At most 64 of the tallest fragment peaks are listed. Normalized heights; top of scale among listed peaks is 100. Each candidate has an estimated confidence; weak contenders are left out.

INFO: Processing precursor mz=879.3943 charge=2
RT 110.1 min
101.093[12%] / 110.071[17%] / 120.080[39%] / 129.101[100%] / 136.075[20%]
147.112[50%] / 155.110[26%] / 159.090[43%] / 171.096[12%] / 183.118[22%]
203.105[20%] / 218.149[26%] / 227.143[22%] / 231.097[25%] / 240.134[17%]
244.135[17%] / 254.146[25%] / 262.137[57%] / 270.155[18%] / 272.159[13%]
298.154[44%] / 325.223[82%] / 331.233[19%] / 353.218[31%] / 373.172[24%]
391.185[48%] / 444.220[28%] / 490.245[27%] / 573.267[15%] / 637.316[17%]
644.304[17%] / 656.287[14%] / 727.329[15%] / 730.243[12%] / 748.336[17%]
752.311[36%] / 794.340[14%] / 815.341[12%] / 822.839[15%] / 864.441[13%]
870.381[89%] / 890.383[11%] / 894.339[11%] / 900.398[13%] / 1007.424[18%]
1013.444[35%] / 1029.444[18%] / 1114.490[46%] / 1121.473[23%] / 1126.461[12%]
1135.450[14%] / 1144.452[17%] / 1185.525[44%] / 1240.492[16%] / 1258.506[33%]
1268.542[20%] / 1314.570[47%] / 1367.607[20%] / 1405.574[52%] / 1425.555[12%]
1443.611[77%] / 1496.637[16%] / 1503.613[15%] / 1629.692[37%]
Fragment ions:
147.112: y1 +K
262.137: y2 +D
391.185: y3 +E
490.245: y4 +V
637.316: y5 +F
864.441: y7 +IN
1013.444: y8 +C[Methylthio]
1114.490: y9 +T
1185.525: y10 +A
1314.570: y11 +E
1443.611: y12 +E
1629.692: y13 +W
815.341: y13^2
444.220: b3 +KWE
573.267: b4 +E
644.304: b5 +A
894.339: b7 +TC[Methylthio]
1007.424: b8 +I
1121.473: b9 +N
1268.542: b10 +F
1367.607: b11 +V
1496.637: b12 +E
129.101: y1-18
373.172: y3-18
298.154: b2-17
727.329: b6-18
870.381: p-18^2
120.080: Imm-F
159.090: Imm-W
Proposed sequence: KWEEATC[Methylthio]INFVEDK
Estimated confidence: 99%
Modified residues: methylthio (MMTS) blocking on C7; Calculated monoisotopic mass: 1756.7800 Da; Precursor error: -3.4 ppm; Backbone bonds with an ion: 13 of 13; Protein match: Metalloendopeptidase (HPBE_LOCUS16642, A0A183G4Z8); Measured neutral mass: 1756.774 Da

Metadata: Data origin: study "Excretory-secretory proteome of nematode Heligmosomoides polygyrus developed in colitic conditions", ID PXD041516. The origin of the sample is Heligmosomoides polygyrus bakeri. Experimental condition: material: excretory-secretory products; time: L4 stage (6 days post infection). Protease for the digest: trypsin. Analysis was carried out on LTQ Orbitrap Elite.